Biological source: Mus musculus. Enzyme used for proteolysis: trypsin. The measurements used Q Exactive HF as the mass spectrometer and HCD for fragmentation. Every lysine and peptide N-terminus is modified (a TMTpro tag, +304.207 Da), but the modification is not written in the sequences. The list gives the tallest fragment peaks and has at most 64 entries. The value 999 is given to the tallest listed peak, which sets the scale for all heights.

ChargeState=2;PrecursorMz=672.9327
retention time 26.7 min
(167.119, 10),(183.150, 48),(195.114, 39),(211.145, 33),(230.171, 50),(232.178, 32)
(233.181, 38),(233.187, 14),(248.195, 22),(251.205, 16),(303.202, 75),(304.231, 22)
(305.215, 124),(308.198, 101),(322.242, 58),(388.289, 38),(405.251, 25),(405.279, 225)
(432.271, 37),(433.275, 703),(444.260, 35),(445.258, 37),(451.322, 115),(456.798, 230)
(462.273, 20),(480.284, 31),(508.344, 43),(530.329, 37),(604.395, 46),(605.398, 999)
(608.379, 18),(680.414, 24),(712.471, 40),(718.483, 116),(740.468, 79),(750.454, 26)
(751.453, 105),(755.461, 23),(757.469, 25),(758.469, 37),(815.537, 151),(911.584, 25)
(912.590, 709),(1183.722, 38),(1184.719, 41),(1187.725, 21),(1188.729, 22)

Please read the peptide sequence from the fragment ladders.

Converting the precursor at m/z 672.9327 (2+) to neutral mass gives 1343.851 Da.

y series read C-terminus first; origin at water plus a proton (19.018):
y1 451.322: +432.304 = K(+304.21)
y2 508.344: +57.022 = G
y3 605.398: +97.054 = P
y4 718.483: +113.085 = L/I
y5 815.537: +97.054 = P
y6 912.590: +97.053 = P
Taking the last y ion from MH+ leaves 432.27 = Q with the terminal +304.21

b series from the N-terminal end, starting value H+ (1.007):
b1 433.275: +432.268 = Q with the terminal +304.21
b2 530.329: +97.054 = P
b4 740.468: +210.139 = a gap that could be L/I + P
Between the last b ion and the whole peptide (MH+ - H2O): 586.38 = a gap of unknown composition

Sequence matched: QPPLPGK (theoretical mass 1343.842 Da). The mass differences alone cannot distinguish L from I.

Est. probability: 99%
Fragment ions:
- y3, 605.40
- y6, 912.59
- b1, 433.28
- y6++, 456.80
- a1, 405.28
- y5, 815.54
- cleaved tag, 305.22
- y4, 718.48
- y1, 451.32
- int PPL, 308.20
- b4, 740.47
- int PL-CO, 183.15
- y2, 508.34
- a4, 712.47
- int PP, 195.11
- b2, 530.33
- int PL, 211.15
- int PPLP, 405.25
- int PPLPG, 462.27
- int PP-CO, 167.12